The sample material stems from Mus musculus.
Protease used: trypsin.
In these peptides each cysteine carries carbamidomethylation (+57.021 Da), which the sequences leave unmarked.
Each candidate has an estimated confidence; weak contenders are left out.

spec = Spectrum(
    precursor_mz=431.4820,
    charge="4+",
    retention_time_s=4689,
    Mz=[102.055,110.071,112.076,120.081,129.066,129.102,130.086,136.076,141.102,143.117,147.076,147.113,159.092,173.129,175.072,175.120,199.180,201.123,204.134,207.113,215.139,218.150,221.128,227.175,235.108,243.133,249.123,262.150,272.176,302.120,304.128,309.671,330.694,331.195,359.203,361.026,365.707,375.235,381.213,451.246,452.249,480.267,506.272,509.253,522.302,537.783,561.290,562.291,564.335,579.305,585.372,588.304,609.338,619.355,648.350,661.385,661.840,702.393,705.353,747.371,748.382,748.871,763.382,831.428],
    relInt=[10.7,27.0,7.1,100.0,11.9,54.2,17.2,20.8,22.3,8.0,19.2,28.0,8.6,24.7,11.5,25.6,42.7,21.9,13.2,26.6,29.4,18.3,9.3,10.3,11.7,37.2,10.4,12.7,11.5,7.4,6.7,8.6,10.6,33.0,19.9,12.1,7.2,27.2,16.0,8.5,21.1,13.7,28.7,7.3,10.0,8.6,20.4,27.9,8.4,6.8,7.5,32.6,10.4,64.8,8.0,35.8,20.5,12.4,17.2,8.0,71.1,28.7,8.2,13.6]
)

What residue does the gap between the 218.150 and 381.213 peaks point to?
The gap amounts to 163.063; the matching residue is tyrosine (Y) at residue mass 163.063.

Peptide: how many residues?
Number of residues: 15.

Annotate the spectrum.
y1 = 147.113, y2 = 218.150, y3 = 381.213, y4 = 452.249, y6 = 702.393, y7 = 831.428, y8^2 = 480.267, y9^2 = 537.783, y10^2 = 588.304, y11^2 = 661.840, y12^2 = 705.353, y13^2 = 748.871, b2 = 227.175, y1-H2O = 129.102, y1-NH3 = 130.086, y2-NH3 = 201.123, y10-H2O^2 = 579.305, a2 = 199.180, imm. E = 102.055, imm. H = 110.071, imm. F = 120.081, imm. Y = 136.076

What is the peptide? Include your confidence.
ILSSFTDKELHAYAK (99%)